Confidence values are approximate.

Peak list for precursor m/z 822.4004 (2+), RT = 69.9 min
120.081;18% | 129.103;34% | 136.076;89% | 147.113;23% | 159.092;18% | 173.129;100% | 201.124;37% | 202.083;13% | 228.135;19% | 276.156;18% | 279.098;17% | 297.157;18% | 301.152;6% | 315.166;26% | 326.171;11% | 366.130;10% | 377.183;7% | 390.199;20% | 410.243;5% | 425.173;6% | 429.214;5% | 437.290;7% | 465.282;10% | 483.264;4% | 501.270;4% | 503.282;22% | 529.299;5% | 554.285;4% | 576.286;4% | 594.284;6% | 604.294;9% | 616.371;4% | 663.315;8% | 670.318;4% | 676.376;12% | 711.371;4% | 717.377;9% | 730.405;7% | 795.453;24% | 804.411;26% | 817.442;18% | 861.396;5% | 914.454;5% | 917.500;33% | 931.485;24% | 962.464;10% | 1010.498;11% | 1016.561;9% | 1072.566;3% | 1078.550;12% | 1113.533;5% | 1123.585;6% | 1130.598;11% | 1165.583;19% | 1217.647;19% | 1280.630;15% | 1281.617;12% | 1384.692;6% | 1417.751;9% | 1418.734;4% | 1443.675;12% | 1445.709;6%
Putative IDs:
1. SIYDSFNSNILNEK 99%
Modified residues: none
Theoretical neutral mass: 1642.7839 Da
Precursor error: +1.4 ppm
Explained intensity: 54%
Bond coverage: 11 of 13
From protein: Leucine-rich repeat protein (PF3D7_0612200, C6KSW6)
Neutral mass: 1642.786 Da
Order taken from the database: S1-I2, Y3-D4
Assignments:
120.08 imm F
129.10 y1-H2O
136.08 imm Y
147.11 y1
173.13 a2
201.12 b2
202.08 int. NS
276.16 y2
279.10 int. YD
366.13 int. YDS
390.20 y3
503.28 y4
616.37 y5
730.41 y6
817.44 y7
914.45 y8-NH3
931.49 y8
1078.55 y9
1165.58 y10
1443.68 y12
Likely also present: INSLSNVLSLNDVEK (2+), giving b2 228.14, b3 315.17, y5 604.29, y6 717.38, y7 804.41, y8 917.50, y9 1016.56, y11 1217.65, y13 1417.75

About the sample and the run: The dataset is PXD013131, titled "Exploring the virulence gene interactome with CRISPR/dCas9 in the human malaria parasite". The sample was taken from Plasmodium falciparum 3D7. Formaldehyde cross-linked ring-stage parasites, nuclear chromatin sonicated, anti-HA immunoprecipitation of dCas9-3HA, on-bead trypsin/LysC digestion, C18 StageTip desalting; nanoLC-MS/MS data-dependent label-free on Q Exactive HF-X. The sample: strain: 3D7. Peptides were generated by digestion with trypsin. Instrument: Q Exactive HF-X (fragmentation by HCD).